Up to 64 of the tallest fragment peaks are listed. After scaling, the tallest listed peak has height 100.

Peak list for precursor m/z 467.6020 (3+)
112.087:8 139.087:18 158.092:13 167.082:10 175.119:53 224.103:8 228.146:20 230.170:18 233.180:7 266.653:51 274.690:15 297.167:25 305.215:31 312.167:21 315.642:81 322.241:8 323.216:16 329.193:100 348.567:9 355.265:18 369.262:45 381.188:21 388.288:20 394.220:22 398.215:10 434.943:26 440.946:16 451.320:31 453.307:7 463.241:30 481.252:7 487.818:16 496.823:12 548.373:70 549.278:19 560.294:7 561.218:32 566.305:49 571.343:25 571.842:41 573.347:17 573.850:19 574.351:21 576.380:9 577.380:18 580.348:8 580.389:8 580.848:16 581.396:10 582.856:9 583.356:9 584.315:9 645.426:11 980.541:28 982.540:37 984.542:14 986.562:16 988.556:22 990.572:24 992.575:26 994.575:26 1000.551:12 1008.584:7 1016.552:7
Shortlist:
#1 (+304.21)-K(+304.21)PAS(+79.97)PGR 0.90
Modifications: a TMTpro tag on the N-terminus, a TMTpro tag on K1 and phosphorylation on S4; Chemical formula: C46[13C]14H104N13[15N]4O18P; Calculated mass: 1399.7834 Da; Matched intensity: 27%; From protein: Zinc finger protein 219 (ZNF219, Q9P2Y4); Residues: 608-614; Organism: Homo sapiens; Observed mass: 1399.784 Da; Stretches of unproven order: P2-A3, P5-G6
Fragment annotation: 175.119 = y1 +R, 329.193 = y3 +PG, 369.262 = b1++ +(+304.21)-K(+304.21), 453.307 = b3++ +PA, 158.092 = y1-NH3, 312.167 = y3-NH3, 398.215 = y4-H3PO4, 566.305 = y6-H3PO4, 487.818 = b4-H3PO4++, 434.943 = prec-H3PO4+++, 112.087 = immonium R-NH3, 305.215 = cleaved tag

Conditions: Sample origin: Homo sapiens. Sample conditions: material: cortical organoids. The digest was prepared with trypsin. Data were collected with HCD fragmentation on Orbitrap Fusion Lumos.